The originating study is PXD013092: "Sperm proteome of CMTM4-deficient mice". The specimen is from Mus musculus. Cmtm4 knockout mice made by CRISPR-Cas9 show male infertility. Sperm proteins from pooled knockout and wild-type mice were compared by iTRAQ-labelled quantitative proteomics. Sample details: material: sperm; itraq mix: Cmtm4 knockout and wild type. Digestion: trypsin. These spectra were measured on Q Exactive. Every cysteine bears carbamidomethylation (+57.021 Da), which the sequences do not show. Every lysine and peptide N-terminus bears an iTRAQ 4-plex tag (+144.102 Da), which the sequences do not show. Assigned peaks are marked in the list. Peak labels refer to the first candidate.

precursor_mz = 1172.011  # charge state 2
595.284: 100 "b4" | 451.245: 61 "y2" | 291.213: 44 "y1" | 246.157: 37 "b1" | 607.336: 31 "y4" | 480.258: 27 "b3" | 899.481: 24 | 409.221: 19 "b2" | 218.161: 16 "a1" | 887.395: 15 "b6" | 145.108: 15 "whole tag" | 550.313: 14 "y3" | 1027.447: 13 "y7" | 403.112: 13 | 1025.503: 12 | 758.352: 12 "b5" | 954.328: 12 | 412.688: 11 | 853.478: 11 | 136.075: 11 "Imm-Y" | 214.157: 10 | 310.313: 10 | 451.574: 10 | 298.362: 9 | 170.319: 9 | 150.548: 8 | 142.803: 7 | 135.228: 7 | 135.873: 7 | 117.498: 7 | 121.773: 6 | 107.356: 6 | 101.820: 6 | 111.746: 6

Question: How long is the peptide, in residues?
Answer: A total of 17 residues.

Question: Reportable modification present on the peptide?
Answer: None to report.

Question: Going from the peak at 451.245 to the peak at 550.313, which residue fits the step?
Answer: The gap equals 99.068 and corresponds to valine (V), which has a residue mass of 99.068.

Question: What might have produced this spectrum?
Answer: TYADYESVNECMEGVCK
Estimated confidence: very strong
Also possible: n/a

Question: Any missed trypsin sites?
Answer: No missed cleavages.

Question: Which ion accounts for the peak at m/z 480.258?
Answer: That peak, m/z 480.258, is b3: the first 3 residues (TYA), charge 1+.